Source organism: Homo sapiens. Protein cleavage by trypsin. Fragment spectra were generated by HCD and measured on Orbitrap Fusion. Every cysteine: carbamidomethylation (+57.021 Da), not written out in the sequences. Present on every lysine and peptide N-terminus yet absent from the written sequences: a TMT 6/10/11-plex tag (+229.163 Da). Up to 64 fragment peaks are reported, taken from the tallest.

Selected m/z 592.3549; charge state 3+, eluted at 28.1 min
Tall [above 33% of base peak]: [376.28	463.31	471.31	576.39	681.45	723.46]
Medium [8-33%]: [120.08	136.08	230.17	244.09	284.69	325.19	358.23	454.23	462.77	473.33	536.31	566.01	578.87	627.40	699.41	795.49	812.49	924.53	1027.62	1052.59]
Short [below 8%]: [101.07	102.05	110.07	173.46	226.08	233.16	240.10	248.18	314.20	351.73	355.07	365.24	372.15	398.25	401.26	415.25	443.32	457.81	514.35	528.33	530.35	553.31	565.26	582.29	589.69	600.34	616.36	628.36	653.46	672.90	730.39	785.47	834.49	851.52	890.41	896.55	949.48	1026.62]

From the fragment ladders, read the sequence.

With m/z 592.3549 and charge 3+, the precursor has a neutral mass of 1774.043 Da.

From the C-terminus, the y series, with water plus one proton (19.018) as its origin:
y1 376.28: +357.26 = K(+229.16)
y2 463.31: +87.03 = S
y3 576.39: +113.08 = L/I
y4 723.46: +147.07 = F
y5 851.52: +128.06 = Q
MH+ exceeds the last y ion by 923.53, corresponding to unidentified residues

b series | from N-terminus | start H+ (1.007):
b1 358.23: +357.22 = Q with the terminal +229.16
b2 471.31: +113.08 = L/I
b4 681.45: +210.14 = a gap (could be L/I + P, in either order)
b5 795.49: +114.04 = N
b6 924.53: +129.04 = E
b7 1052.59: +128.06 = Q

The steps fix QL<210.14>NEQFLSK, where a mass stands for residues that they leave open. Mass does not tell L from I, so L stands for either.

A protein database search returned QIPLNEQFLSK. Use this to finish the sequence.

PL weighs 210.137, for the gap of 210.14.
The whole peptide comes to 1774.039 Da, against 1774.043 measured.

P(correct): 0.99
Fragment ions:
- 101.07: immonium Q
- 102.05: immonium E
- 120.08: immonium F
- 226.08: internal NE-H2O
- 230.17: intact tag
- 244.09: internal NE
- 325.19: internal PLN
- 358.23: b1
- 372.15: internal NEQ
- 376.28: y1
- 443.32: a2
- 454.23: internal PLNE
- 463.31: y2
- 471.31: b2
- 576.39: y3
- 582.29: internal PLNEQ
- 653.46: a4
- 681.45: b4
- 723.46: y4
- 795.49: b5
- 834.49: y5-NH3
- 851.52: y5
- 924.53: b6
- 1052.59: b7
Probable co-eluting peptide: GPIMALYSSPGPK, 3+, precursor 592.67. Ions: y2 473.33, y3 530.35, y4 627.40, b5 699.41, b6 812.49